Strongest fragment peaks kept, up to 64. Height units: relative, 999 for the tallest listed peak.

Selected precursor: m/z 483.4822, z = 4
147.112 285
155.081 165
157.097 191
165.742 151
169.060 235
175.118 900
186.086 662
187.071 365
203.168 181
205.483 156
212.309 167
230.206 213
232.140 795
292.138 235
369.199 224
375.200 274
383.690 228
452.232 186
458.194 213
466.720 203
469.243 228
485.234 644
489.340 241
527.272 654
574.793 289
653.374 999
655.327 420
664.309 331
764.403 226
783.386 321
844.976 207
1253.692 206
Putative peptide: SPGHVEGLGEGQQQGTHGR 90%
Mods: none
Monoisotopic mass: 1929.9041 Da
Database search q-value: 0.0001
Source protein: Trimethylguanosine synthase (TGGT1_285520, S7W2Y1)
Observed mass: 1929.900 Da
Marked peaks:
147.112 285 ?
155.081 165 internal-PG
157.097 191 a2
165.742 151 ?
169.060 235 internal-EG-H2O
175.118 900 y1
186.086 662 internal-GQ
187.071 365 internal-EG
203.168 181 ?
205.483 156 ?
212.309 167 ?
230.206 213 ?
232.140 795 y2
292.138 235 ?
369.199 224 y3
375.200 274 ?
383.690 228 y7-NH3++
452.232 186 y4-H2O
458.194 213 ?
466.720 203 ?
469.243 228 ?
485.234 644 y14+++
489.340 241 ?
527.272 654 y5
574.793 289 ?
653.374 999 ?
655.327 420 y6
664.309 331 b7
764.403 226 ?
783.386 321 y7
844.976 207 ?
1253.692 206 ?

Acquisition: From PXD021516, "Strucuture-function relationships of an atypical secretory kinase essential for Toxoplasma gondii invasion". This one is from Toxoplasma gondii GT1. Proteolytic enzyme: trypsin. Instrument of acquisition: Q Exactive Plus.